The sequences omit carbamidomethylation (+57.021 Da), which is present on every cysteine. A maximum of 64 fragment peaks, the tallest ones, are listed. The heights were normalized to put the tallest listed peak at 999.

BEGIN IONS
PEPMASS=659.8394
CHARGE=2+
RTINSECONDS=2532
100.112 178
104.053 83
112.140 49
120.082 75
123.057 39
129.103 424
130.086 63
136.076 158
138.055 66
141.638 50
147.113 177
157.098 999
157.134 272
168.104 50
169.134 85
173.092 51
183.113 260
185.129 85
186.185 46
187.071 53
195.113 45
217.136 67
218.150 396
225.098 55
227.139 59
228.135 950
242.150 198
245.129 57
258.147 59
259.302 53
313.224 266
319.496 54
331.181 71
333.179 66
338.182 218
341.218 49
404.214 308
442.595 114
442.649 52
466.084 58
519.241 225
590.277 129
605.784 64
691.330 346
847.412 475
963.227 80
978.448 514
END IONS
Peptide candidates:
1) VGAIMGVTADADAK [0.99]
Mass error: +3.3 ppm
Explained intensity: 75%
From protein: Ion-translocating oxidoreductase complex subunit B (rnfB, A0AA87NND4)
Protein positions: 85-98
Precursor neutral mass: 1317.664 Da
Stretches of unproven order: V1-G2, G6-V7
Peak annotations: imm M (104.05), a2 (129.10), y1-NH3 (130.09), y1 (147.11), b2 (157.10), internal AI-CO (157.13), internal TA (173.09), internal AI (185.13), internal AD (187.07), y2 (218.15), b3 (228.14), internal GAI (242.15), internal GVT (258.15), a4 (313.22), y3 (333.18), b4 (341.22), y4 (404.21), y5 (519.24), y6 (590.28), y7 (691.33), y9 (847.41), y10 (978.45)

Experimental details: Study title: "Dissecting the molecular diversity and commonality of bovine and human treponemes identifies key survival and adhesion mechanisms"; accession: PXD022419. Recorded for this sample: material: cell pellet. Digestion was done with trypsin. Measurements were performed with Q Exactive as the instrument.